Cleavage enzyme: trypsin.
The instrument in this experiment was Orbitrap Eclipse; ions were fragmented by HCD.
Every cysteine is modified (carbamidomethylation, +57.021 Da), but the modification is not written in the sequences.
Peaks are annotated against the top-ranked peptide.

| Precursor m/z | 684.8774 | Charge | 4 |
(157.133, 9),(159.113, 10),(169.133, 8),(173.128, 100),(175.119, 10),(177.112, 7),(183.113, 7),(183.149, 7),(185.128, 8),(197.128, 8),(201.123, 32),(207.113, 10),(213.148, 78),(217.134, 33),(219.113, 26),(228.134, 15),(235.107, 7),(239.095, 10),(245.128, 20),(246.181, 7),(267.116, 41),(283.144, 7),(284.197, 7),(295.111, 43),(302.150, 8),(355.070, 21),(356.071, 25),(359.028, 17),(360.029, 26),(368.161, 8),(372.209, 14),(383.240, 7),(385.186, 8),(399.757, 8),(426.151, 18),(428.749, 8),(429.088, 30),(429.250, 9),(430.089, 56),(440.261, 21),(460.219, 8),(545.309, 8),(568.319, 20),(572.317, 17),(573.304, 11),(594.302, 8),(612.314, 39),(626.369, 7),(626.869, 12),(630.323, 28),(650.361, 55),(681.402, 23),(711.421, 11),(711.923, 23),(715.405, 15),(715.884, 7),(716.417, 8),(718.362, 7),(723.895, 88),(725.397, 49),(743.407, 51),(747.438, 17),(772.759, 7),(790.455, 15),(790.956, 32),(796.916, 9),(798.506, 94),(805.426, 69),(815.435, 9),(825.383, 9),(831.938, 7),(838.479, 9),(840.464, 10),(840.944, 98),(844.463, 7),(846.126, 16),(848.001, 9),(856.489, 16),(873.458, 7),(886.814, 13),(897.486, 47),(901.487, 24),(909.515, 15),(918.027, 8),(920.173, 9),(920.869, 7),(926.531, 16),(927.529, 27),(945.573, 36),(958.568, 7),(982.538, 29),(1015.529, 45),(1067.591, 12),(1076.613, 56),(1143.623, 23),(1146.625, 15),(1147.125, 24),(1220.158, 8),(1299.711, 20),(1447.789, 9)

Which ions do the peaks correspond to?
* 246.181 = y2 +VK
* 383.240 = y3 +H
* 440.261 = y4 +G
* 568.319 = y5 +Q
* 681.402 = y6 +L
* 844.463 = y7 +Y
* 901.487 = y8 +G
* 1015.529 = y9 +N
* 1143.623 = y10 +K
* 572.317 = y10(2+)
* 1299.711 = y12 +GV
* 650.361 = y12(2+)
* 723.895 = y13(2+) +F
* 805.426 = y14(2+) +Y
* 840.944 = y15(2+) +A
* 897.486 = y16(2+) +L
* 982.538 = y18(2+) +GL
* 1067.591 = y20(2+) +GL
* 1146.625 = y22(2+) +GT
* 1220.158 = y23(2+) +F
* 846.126 = y24(3+) +P
* 201.123 = b2 +SL
* 796.916 = y14-NH3(2+)
* 183.113 = b2-H2O
* 173.128 = a2
* 228.134 = int(GLG)
* 284.197 = int(LGL)
* 302.150 = int(PFG)
* 368.161 = int(YFG)
* 460.219 = int(PFGTG)
* 573.304 = int(PFGTGL)
* 1147.125 = y22(2+) isotope

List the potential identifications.
SLPFGTGLGLLAYFGVKNGYLQGHVK
Assignment confidence: very strong, 99%